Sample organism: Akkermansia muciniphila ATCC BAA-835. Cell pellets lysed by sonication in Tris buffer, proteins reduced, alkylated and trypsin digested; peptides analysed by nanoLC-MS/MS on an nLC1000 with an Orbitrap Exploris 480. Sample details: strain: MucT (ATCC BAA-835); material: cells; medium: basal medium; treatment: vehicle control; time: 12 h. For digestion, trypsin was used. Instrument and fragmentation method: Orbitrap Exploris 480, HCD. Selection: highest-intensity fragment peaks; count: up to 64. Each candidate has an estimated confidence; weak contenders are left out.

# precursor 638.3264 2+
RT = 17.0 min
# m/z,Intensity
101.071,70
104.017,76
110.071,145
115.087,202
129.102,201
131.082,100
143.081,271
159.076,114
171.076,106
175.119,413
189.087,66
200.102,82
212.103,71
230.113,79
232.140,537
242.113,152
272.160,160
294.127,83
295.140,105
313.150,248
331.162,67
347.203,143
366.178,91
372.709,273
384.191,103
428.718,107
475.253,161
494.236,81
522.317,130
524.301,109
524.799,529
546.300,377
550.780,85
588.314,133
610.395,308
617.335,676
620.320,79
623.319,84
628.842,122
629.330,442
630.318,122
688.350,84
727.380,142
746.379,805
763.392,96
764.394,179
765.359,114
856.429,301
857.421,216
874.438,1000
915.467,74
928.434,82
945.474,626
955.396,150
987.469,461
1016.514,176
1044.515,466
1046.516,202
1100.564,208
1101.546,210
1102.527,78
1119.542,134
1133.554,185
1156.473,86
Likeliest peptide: SAIMERINEGR
Match confidence: confident
Elemental formula: C51H90N18O18S; Matched intensity: 29%; Bonds covered: 7 of 10; Species: Akkermansia muciniphila; Stretches of unproven order: S1-A2, M4-E5, I7-N8
Peaks accounted for: 175.119 (y(1)), 232.140 (y(2)), 588.314 (y(5)), 372.709 (y(6)++), 159.076 (b(2)), 272.160 (b(3)), 688.350 (b(6)), 915.467 (b(8)), 1044.515 (b(9)), 1101.546 (b(10)), 727.380 (y(6)-NH3), 856.429 (y(7)-NH3), 428.718 (y(7)-NH3++), 987.469 (y(8)-NH3), 494.236 (y(8)-NH3++), 550.780 (y(9)-NH3++), 131.082 (a(2)), 1016.514 (a(9))